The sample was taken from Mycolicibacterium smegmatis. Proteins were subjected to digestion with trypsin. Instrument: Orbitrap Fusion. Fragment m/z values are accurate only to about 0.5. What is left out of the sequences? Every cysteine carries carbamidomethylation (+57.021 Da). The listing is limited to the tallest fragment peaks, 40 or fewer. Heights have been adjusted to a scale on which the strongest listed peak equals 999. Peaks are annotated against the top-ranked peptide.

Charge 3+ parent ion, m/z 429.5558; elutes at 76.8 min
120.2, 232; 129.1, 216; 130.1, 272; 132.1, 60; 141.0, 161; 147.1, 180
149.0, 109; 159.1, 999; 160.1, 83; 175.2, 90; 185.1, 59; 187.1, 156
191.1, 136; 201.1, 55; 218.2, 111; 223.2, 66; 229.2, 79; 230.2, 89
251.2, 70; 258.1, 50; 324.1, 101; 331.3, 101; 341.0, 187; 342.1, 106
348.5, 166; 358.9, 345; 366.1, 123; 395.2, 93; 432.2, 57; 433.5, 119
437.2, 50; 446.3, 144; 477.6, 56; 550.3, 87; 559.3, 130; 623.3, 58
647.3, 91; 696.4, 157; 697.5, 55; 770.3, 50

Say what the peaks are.
147.1 y1 +K, 218.2 y2 +A, 331.3 y3 +L, 446.3 y4 +D, 559.3 y5 +I, 696.4 y6 +H, 477.6 y8^2 +AW, 187.1 b2 +DA, 129.1 y1-H2O, 130.1 y1-NH3, 201.1 y2-NH3, 120.2 imm(F), 159.1 imm(W), 697.5 y6 isotope

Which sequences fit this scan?
DAFAWHIDLAK
ID confidence: secure, 99%

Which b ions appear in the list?
b2.